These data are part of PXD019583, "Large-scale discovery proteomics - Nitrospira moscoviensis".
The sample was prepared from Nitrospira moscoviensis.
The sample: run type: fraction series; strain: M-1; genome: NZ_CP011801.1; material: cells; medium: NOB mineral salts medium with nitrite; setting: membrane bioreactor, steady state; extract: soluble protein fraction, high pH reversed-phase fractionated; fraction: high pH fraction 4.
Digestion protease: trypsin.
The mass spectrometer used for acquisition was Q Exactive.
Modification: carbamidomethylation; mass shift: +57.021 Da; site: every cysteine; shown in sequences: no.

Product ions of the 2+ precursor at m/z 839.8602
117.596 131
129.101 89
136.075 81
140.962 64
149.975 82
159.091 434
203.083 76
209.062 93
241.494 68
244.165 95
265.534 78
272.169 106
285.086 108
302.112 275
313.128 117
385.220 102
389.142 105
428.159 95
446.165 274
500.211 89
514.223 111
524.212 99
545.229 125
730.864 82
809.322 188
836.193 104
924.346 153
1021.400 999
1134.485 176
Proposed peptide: GSWDVLPDGTCCSPK (90%)
PTMs: only the fixed ones | Share of listed intensity explained: 68% | Backbone bonds with an ion: 6 of 14 | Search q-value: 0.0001 | From protein: IPT/TIG domain-containing protein (NITMOv2_2480, A0A0K2GD69) | Organism: Nitrospira moscoviensis | Measured neutral mass: 1677.706 Da
Ions assigned: 129.101 = y1-H2O; 159.091 = imm. W; 244.165 = y2; 302.112 = internal-WD; 313.128 = b3-H2O; 389.142 = internal-SWD; 428.159 = b4-H2O; 446.165 = b4; 545.229 = b5; 809.322 = y7; 924.346 = y8; 1021.400 = y9; 1134.485 = y10